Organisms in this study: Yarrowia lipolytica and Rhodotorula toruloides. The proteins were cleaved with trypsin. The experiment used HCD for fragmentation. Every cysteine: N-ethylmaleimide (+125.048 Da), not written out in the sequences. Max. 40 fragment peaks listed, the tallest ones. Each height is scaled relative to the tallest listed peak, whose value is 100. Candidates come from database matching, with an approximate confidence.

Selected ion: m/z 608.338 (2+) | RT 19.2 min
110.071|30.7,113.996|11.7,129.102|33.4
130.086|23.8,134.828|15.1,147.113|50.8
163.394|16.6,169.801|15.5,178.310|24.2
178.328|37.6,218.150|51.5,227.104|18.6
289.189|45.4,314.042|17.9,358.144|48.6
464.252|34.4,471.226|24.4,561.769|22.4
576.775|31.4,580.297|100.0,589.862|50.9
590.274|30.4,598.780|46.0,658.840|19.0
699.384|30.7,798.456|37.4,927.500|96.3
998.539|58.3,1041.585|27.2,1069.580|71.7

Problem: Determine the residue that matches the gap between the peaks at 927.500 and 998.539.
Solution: Difference 71.039, in line with alanine (A) (residue mass 71.037).

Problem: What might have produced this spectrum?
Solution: LRTQAEVEAAK 99%

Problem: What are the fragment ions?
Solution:
927.500 → b(8)
1069.580 → b(10)
998.539 → b(9)
218.150 → y(2)
147.113 → y(1)
289.189 → y(3)
798.456 → b(7)
464.252 → b(8)²⁺
129.102 → y(1)-H2O
699.384 → b(6)
1041.585 → a(10)
130.086 → y(1)-NH3

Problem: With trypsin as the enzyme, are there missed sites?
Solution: The chain stayed uncut after R2, which makes 1.

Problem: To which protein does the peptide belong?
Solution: RHTO0S22e01508g1_1 (RHTO0S_22e01508g, A0A061BPP9, Rhodotorula toruloides), residues 299 to 309; number of other genes with the same peptide: 2.

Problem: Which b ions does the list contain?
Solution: b6, b7, b8, b9 and b10.

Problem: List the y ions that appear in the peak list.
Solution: y1, y2 and y3.